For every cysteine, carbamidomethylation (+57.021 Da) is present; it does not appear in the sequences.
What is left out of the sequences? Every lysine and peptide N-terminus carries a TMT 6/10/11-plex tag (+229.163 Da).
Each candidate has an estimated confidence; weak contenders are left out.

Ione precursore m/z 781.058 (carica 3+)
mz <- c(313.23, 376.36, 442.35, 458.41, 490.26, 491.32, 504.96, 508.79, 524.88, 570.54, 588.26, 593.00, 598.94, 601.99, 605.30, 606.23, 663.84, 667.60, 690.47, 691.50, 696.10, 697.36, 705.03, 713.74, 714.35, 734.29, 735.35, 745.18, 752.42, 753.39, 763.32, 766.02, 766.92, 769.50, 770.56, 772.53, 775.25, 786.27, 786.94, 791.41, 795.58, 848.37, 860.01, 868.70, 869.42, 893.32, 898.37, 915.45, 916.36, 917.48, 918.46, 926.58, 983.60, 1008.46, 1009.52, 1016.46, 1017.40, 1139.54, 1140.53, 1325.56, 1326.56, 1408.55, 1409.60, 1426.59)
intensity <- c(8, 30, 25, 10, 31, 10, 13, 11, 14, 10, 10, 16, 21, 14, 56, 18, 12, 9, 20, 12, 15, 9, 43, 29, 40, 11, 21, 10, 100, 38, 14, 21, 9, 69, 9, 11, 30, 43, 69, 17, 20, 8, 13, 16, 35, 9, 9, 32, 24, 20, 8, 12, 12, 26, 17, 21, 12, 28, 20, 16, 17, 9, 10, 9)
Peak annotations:
mz,ion
376.36,y1 +K
490.26,y2 +N
605.30,y3 +D
752.42,y4 +F
915.45,y5 +Y
458.41,y5 2+
1016.46,y6 +T
508.79,y6 2+
601.99,y8 2+ +GE
667.60,y9 2+ +M
442.35,b2 +VI
690.47,b4 +TF
791.41,b5 +T
848.37,b6 +G
1008.46,b7 +C
1139.54,b8 +M
570.54,b8 2+
598.94,b9 2+ +G
1325.56,b10 +E
1426.59,b11 +T
713.74,b11 2+
795.58,b12 2+ +Y
926.58,b14 2+ +FD
983.60,b15 2+ +N
588.26,y3-NH3
735.35,y4-NH3
705.03,b11-H2O 2+
786.27,b12-H2O 2+
860.01,b13-H2O 2+
775.25,precursor-H2O 3+
491.32,y2 iso1
606.23,y3 iso1
753.39,y4 iso1
916.36,y5 iso1
1009.52,b7 iso1
1017.40,y6 iso1
1140.53,b8 iso1
1326.56,b10 iso1
Best candidate: VITFTGCMGETYFDNK
Confidence in the match: firm
Elemental formula: C99[13C]8H163N21[15N]2O31S2
Protein match: Laminin subunit alpha-2 (LAMA2, P24043)
Protein positions: 2296-2311
Order not fixed by the main ion series: V1-I2, T3-F4

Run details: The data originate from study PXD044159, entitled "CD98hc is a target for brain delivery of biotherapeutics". The sample material stems from Homo sapiens. The proteins had been digested by trypsin. Fragmentation by CID; spectra measured on Orbitrap Fusion. Fragment m/z values are accurate only to about 0.5.